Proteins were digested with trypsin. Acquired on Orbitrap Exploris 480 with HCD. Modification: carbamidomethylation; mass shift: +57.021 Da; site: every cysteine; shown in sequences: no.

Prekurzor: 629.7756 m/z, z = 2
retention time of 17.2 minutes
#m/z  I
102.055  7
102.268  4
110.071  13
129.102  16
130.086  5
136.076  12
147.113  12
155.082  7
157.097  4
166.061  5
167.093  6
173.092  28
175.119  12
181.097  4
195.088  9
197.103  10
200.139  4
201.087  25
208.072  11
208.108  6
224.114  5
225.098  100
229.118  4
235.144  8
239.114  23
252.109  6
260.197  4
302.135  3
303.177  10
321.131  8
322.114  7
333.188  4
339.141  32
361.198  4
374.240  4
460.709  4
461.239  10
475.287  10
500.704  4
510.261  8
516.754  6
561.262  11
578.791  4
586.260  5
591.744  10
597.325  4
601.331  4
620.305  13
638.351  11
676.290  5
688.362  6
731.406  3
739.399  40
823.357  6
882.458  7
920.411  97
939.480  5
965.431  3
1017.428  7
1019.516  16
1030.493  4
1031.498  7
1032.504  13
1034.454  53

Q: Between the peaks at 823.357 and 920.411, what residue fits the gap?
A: The peaks are 97.054 apart, matching proline (P) with residue mass 97.053.

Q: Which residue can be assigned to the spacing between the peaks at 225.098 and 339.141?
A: The residue mass of asparagine (N) is 114.043, which matches the gap of 114.043.

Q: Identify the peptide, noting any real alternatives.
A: {"SHNPFDEEQR": "99%"}

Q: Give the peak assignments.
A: 102.055 [immonium E], 110.071 [immonium H], 175.119 [y1+], 197.103 [a2+], 224.114 [internal HN-CO], 225.098 [b2+], 252.109 [internal HN], 303.177 [y2+], 321.131 [b3-H2O+], 322.114 [b3-NH3+], 339.141 [b3+], 460.709 [y7++], 561.262 [y4+], 586.260 [y9++], 676.290 [y5+], 823.357 [y6+], 920.411 [y7+], 1017.428 [y8-NH3+], 1034.454 [y8+]

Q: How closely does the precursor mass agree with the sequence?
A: Error -0.6 ppm vs. calculated m/z 629.7760.